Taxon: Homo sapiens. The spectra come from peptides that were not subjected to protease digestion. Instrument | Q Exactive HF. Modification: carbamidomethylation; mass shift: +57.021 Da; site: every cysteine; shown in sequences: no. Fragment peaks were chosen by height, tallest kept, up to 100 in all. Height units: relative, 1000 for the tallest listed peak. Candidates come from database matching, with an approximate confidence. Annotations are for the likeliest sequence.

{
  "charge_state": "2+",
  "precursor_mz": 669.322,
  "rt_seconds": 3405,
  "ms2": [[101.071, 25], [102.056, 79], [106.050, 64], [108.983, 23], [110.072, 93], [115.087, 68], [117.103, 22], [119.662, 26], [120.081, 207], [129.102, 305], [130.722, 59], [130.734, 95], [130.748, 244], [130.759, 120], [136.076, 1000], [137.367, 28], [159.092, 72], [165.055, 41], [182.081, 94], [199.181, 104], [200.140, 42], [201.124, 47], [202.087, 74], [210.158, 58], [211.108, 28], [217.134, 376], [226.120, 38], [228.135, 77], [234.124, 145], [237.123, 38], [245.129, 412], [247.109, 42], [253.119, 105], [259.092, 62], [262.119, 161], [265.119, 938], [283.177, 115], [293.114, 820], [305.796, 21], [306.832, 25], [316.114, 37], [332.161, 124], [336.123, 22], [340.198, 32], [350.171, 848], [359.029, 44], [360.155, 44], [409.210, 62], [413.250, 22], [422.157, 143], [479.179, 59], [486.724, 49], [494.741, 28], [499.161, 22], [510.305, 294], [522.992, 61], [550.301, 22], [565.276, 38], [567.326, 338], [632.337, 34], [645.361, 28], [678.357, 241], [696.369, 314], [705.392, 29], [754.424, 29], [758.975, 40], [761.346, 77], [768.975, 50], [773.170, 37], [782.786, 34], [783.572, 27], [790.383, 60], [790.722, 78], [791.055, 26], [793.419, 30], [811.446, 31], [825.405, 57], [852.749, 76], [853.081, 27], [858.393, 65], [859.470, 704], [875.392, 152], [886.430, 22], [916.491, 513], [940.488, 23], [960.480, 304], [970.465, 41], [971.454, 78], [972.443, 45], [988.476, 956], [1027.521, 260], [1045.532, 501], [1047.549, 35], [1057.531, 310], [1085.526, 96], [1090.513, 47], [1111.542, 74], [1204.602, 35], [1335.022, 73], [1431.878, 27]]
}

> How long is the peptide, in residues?
It has 12 residues.

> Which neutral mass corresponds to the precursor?
The value is 1336.629 Da, the product of (m/z − 1.00728) and 2.

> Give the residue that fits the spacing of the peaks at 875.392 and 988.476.
Between the peaks lies a gap of 113.084, matching leucine or isoleucine (L/I), for which the residue mass is 113.084.

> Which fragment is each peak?
106.050 -> y1; 253.119 -> y2; 350.171 -> y3; 705.392 -> y6; 859.470 -> y8; 916.491 -> y9; 1045.532 -> y10; 293.114 -> b2; 422.157 -> b3; 479.179 -> b4; 761.346 -> b7; 875.392 -> b8; 988.476 -> b9; 494.741 -> b9^2+; 1085.526 -> b10; 332.161 -> y3-H2O; 1027.521 -> y10-H2O; 970.465 -> b9-H2O; 971.454 -> b9-NH3; 265.119 -> a2; 960.480 -> a9; 1057.531 -> a10; 200.140 -> int(NL-CO); 217.134 -> int(PF-CO); 228.135 -> int(NL); 245.129 -> int(PF); 259.092 -> int(EE); 283.177 -> int(PGK); 316.114 -> int(EEG); 340.198 -> int(GPGK); 413.250 -> int(GKNL); 510.305 -> int(PGKNL); 102.056 -> immonium E; 120.081 -> immonium F; 136.076 -> immonium Y

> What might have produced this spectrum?
YEEGPGKNLPFS (confidence 99%)

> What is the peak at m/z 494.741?
The peak at m/z 494.741 is assigned to b9^2+, which represents the first 9 residues (YEEGPGKNL), charge 2+.

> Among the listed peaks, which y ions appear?
y1, y2, y3, y6, y8, y9 and y10.

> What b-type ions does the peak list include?
b2, b3, b4, b7, b8, b9 and b10.